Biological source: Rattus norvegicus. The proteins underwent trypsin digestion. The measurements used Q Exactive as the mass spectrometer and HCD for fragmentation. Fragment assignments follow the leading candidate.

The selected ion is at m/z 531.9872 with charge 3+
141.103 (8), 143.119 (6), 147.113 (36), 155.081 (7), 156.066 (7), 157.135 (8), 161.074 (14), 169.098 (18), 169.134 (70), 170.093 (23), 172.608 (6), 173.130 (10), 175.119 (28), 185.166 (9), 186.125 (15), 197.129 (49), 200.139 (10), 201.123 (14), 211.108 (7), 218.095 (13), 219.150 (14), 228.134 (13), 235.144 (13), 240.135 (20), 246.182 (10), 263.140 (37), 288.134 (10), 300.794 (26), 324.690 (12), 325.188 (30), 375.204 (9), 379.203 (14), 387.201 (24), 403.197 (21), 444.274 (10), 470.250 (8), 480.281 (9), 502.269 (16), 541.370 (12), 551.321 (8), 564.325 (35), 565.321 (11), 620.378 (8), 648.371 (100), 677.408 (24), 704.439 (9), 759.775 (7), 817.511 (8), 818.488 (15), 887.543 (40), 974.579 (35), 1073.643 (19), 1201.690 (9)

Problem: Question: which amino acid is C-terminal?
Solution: Arginine, i.e. R.

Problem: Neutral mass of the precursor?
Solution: First m/z − 1.00728, then × 3: 1592.940 Da.

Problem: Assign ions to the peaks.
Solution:
  169.134 a2
  175.119 y1
  197.129 b2
  325.188 internal-PVQ
  379.203 y3
  444.274 y7^2
  564.325 y4
  620.378 b6
  677.408 y5
  887.543 y7
  974.579 y8
  1073.643 y9
  1201.690 y10

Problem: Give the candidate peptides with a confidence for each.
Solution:
#1 VPPVQVSPLIK(cam)FGR 90%

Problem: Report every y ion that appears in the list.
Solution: y1, y3, y4, y5, y7, y8, y9 and y10.